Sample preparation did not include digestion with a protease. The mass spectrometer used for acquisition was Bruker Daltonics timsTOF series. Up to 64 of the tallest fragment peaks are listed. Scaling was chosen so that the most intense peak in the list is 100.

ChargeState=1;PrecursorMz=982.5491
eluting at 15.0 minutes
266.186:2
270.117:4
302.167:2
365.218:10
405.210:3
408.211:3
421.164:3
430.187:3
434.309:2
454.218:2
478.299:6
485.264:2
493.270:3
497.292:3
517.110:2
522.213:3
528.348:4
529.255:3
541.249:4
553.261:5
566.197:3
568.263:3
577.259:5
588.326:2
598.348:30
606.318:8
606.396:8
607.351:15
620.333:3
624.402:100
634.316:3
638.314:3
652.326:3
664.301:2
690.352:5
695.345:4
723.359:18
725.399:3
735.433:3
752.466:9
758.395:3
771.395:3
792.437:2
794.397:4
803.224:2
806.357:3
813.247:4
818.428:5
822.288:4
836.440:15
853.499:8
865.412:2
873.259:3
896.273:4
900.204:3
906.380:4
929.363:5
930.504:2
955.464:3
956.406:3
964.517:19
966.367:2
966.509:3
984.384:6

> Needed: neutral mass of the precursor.
A neutral mass of 981.542 Da follows from (m/z − 1.00728) × 1.

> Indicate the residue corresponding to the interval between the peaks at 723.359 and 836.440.
Gap 113.081: leucine or isoleucine (L/I), residue mass 113.084.

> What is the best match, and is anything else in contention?
#1 ETQPPVALK (confidence 0.99)

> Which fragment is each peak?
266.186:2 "n/a"
270.117:4 "n/a"
302.167:2 "n/a"
365.218:10 "int. PPVA"
405.210:3 "n/a"
408.211:3 "n/a"
421.164:3 "n/a"
430.187:3 "n/a"
434.309:2 "n/a"
454.218:2 "n/a"
478.299:6 "int. PPVAL"
485.264:2 "n/a"
493.270:3 "n/a"
497.292:3 "n/a"
517.110:2 "n/a"
522.213:3 "n/a"
528.348:4 "n/a"
529.255:3 "n/a"
541.249:4 "n/a"
553.261:5 "b5"
566.197:3 "n/a"
568.263:3 "n/a"
577.259:5 "n/a"
588.326:2 "n/a"
598.348:30 "n/a"
606.318:8 "n/a"
606.396:8 "n/a"
607.351:15 "n/a"
620.333:3 "n/a"
624.402:100 "y6"
634.316:3 "b6-H2O"
638.314:3 "n/a"
652.326:3 "b6"
664.301:2 "n/a"
690.352:5 "n/a"
695.345:4 "n/a"
723.359:18 "b7"
725.399:3 "n/a"
735.433:3 "y7-NH3"
752.466:9 "y7"
758.395:3 "n/a"
771.395:3 "n/a"
792.437:2 "n/a"
794.397:4 "n/a"
803.224:2 "n/a"
806.357:3 "n/a"
813.247:4 "n/a"
818.428:5 "b8-H2O"
822.288:4 "n/a"
836.440:15 "b8"
853.499:8 "y8"
865.412:2 "n/a"
873.259:3 "n/a"
896.273:4 "n/a"
900.204:3 "n/a"
906.380:4 "n/a"
929.363:5 "n/a"
930.504:2 "n/a"
955.464:3 "n/a"
956.406:3 "n/a"
964.517:19 "precursor-H2O"
966.367:2 "n/a"
966.509:3 "n/a"
984.384:6 "n/a"

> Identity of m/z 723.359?
The ion b7 gives the peak at m/z 723.359; it corresponds to the first 7 residues (ETQPPVA), charge 1+.